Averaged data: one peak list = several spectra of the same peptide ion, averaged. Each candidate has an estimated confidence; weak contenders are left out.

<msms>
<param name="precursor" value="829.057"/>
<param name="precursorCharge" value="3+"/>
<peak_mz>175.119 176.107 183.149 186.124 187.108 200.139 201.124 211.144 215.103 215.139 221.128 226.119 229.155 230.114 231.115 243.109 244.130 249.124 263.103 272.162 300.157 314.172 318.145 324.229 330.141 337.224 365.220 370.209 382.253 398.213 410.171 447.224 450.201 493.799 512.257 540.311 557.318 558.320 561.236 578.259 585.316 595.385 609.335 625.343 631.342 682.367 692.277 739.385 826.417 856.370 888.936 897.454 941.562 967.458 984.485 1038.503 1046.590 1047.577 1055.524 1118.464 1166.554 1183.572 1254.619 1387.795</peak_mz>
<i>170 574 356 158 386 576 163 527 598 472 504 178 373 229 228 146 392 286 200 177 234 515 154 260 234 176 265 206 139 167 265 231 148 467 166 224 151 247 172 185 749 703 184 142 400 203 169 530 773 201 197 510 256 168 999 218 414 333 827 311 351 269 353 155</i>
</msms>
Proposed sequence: FTSNQMFFDLAQASASGGLNNHK
Est. probability: 0.99
Mods: none
Calculated mass: 2484.1492 Da
Bonds covered: 17 of 22
Residues the ladder does not order: F1-T2, S3-N4, F8-D9, N21-K23
Assigned peaks: 398.213 is y3; 512.257 is y4; 625.343 is y5; 682.367 is y6; 739.385 is y7; 826.417 is y8; 897.454 is y9; 984.485 is y10; 1055.524 is y11; 1183.572 is y12; 1254.619 is y13; 888.936 is y17(2+); 249.124 is b2; 450.201 is b4; 578.259 is b5; 856.370 is b7; 1118.464 is b9; 967.458 is y10-NH3; 1038.503 is y11-NH3; 1166.554 is y12-NH3; 231.115 is b2-H2O; 318.145 is b3-H2O; 561.236 is b5-NH3; 692.277 is b6-NH3; 221.128 is a2; 230.114 is int. ASA; 243.109 is int. NQ; 263.103 is int. FD; 300.157 is int. DLA; 330.141 is int. SNQ; 410.171 is int. FFD; 447.224 is int. FDLA

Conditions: The sample is from Escherichia coli. Fragmented using HCD.